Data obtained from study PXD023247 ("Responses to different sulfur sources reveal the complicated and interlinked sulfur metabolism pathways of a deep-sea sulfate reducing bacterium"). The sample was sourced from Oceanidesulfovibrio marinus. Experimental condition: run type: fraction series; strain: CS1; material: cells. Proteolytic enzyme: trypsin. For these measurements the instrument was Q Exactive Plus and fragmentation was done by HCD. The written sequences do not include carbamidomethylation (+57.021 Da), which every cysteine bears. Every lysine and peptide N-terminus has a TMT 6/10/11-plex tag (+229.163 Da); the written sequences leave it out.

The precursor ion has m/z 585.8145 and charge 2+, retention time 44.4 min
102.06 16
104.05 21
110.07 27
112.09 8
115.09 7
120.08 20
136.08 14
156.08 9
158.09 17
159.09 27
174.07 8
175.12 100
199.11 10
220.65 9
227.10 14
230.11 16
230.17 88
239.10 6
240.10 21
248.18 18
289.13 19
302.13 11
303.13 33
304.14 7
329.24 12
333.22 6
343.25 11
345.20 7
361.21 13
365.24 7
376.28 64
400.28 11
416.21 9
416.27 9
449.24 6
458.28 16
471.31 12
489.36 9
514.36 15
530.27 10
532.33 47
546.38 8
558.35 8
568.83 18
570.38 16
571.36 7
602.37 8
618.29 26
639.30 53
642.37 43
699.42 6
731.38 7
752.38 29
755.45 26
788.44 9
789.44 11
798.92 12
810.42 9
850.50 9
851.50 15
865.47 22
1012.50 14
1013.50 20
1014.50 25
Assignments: 175.12 [y1 +R] | 532.33 [y4 +LLM] | 810.42 [y6 +YD] | 361.21 [b1 +M] | 639.30 [b3 +YD] | 752.38 [b4 +L] | 865.47 [b5 +L] | 158.09 [y1-NH3] | 289.13 [y2-NH3] | 333.22 [a1] | 104.05 [M immonium] | 112.09 [R-NH3 immonium] | 136.08 [Y immonium] | 230.17 [whole tag]
First choice: MYDLLMR, 95%
PTMs: only the fixed ones
Molecular formula: C49[13C]4H88N11[15N]O13S2
Calculated monoisotopic mass: 1169.6140 Da
Mass error: +0.4 ppm
Matched intensity: 37%
Cleavages seen: 5 of 6
From protein: Phosphoribosylformylglycinamidine synthase subunit PurL (purL, A0ABX6NF98)
Stretches of unproven order: Y2-D3